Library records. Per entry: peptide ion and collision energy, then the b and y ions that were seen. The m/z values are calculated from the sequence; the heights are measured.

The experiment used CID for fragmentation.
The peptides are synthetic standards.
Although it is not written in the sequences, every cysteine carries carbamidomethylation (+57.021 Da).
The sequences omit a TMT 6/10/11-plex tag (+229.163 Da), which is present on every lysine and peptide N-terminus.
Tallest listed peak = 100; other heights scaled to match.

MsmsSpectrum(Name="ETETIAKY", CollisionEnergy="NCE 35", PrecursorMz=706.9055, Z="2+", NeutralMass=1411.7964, mass_to_charge=[616.3685, 610.3762, 824.5079, 589.3031, 1054.5981, 803.4348, 690.3508, 953.5505, 539.3391, 874.4719, 359.2128, 460.2605, 723.4603], height=[100, 29, 27, 22, 20, 19, 17, 16, 15, 14, 12, 11, 11], annotation=["b7²⁺", "y3", "y5", "b3", "y7", "b5", "b4", "y6", "y2", "b6", "b1", "b2", "y4"])

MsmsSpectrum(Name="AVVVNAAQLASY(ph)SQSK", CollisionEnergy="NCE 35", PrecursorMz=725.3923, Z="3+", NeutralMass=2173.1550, mass_to_charge=[1008.4601, 678.3984, 376.2757, 463.3078, 921.4280, 982.5883, 1095.6724, 1079.4972, 540.2522, 1166.7095, 591.3663, 596.7943, 783.4926, 854.5297, 660.8235, 712.4555, 499.3441, 598.4125, 400.2757, 696.3421, 504.7337, 838.4163, 937.4847, 1192.5812, 301.2073, 461.2177, 887.9506, 1253.7415], height=[100, 98, 87, 85, 43, 40, 40, 36, 32, 32, 30, 30, 30, 30, 23, 17, 15, 15, 11, 11, 9, 6, 4, 4, 2, 2, 2, 2], annotation=["y6", "y4", "y1", "y2", "y5", "b8", "b9", "y7", "y7²⁺", "b10", "y3", "y8²⁺", "b6", "b7", "y9²⁺", "b5", "b3", "b4", "b2", "y10²⁺", "y6²⁺", "y13²⁺", "y15²⁺", "y8", "b1", "y5²⁺", "y14²⁺", "b11"])

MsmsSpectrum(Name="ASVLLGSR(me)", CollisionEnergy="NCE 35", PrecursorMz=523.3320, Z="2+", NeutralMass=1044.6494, mass_to_charge=[600.3918, 713.4759, 857.5294, 745.4567, 770.4974, 487.3078, 189.1346, 301.2073, 559.3562, 388.2393, 658.4246, 446.2722, 333.1881, 276.1666, 223.6397, 373.2320], height=[100, 80, 80, 72, 61, 50, 38, 38, 29, 26, 23, 17, 15, 3, 2, 1], annotation=["b4", "b5", "b7", "y7", "b6", "b3", "y1", "b1", "y5", "b2", "y6", "y4", "y3", "y2", "y4²⁺", "y7²⁺"])